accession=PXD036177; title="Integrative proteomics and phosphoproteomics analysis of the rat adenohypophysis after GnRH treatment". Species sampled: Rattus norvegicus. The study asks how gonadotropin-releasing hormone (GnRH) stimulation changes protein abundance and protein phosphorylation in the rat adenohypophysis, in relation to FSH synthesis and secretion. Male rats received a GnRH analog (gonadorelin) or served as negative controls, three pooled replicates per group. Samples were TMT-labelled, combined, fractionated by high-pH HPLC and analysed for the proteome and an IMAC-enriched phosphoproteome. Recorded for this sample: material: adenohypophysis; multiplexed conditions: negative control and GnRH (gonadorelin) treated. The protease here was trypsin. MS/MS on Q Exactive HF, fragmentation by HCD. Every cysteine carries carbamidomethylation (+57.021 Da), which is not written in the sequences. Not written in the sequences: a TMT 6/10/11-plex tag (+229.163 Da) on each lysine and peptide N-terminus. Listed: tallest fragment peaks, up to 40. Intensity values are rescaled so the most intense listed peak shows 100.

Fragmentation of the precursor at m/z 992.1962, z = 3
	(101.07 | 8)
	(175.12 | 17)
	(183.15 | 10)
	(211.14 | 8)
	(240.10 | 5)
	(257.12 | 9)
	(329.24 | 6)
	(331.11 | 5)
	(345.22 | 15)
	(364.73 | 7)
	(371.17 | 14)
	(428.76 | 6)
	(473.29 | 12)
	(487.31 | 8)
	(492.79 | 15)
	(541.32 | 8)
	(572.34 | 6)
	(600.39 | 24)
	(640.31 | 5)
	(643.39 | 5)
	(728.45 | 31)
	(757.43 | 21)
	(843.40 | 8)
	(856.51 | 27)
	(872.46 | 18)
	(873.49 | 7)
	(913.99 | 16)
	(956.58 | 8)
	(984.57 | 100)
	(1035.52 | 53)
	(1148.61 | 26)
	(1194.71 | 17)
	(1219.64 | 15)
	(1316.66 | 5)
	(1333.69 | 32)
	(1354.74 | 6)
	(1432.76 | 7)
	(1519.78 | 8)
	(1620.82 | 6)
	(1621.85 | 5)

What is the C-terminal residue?
R, arginine.

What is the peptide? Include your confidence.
{"VTGLQQQPLCTSVNAIYDNAVQGLR": "99%"}

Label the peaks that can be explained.
984.57,b_7
1035.52,y_9
1333.69,y_12
728.45,b_5
856.51,b_6
1148.61,y_10
600.39,b_4
757.43,y_7
872.46,y_8
1194.71,b_9
175.12,y_1
1219.64,y_11
345.22,y_3
371.17,int(PLC)
473.29,y_4
183.15,int(PL-CO)
257.12,int(QQ)
101.07,imm. Q
956.58,a_7
1519.78,y_14
211.14,int(PL)
487.31,b_3
1432.76,y_13
329.24,b_1
1620.82,y_15
1354.74,b_10
1316.66,y_12-NH3
643.39,y_6

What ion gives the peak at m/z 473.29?
The identity of the m/z 473.29 peak is y_4: the last 4 residues (QGLR), charge 1+.

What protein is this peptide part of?
Leucine-rich repeat-containing protein 59 (Lrrc59, Q5RJR8), residues 268 to 292.